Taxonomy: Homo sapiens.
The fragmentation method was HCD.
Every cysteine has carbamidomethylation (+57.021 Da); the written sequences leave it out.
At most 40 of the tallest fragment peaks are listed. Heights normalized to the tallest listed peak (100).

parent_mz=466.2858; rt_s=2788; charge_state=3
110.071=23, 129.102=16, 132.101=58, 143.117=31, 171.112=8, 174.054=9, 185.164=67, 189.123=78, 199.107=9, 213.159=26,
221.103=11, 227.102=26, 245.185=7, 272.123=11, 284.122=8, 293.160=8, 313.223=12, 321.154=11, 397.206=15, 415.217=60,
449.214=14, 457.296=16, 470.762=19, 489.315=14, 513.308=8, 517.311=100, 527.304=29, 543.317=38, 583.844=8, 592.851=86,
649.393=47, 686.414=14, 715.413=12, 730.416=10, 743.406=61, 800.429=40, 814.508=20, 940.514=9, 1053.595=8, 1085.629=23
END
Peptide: VLVGDVKDRVAIL, 90%
Mass error: -6.7 ppm; Share of listed intensity explained: 39%
Explained peaks: [(132.101, "y1"), (185.164, "a2"), (213.159, "b2"), (245.185, "y2"), (272.123, "int. VGD"), (457.296, "y8²⁺"), (543.317, "y10²⁺"), (583.844, "y11-H2O²⁺"), (592.851, "y11²⁺"), (649.393, "y12²⁺"), (686.414, "y6"), (814.508, "y7"), (1085.629, "y10")]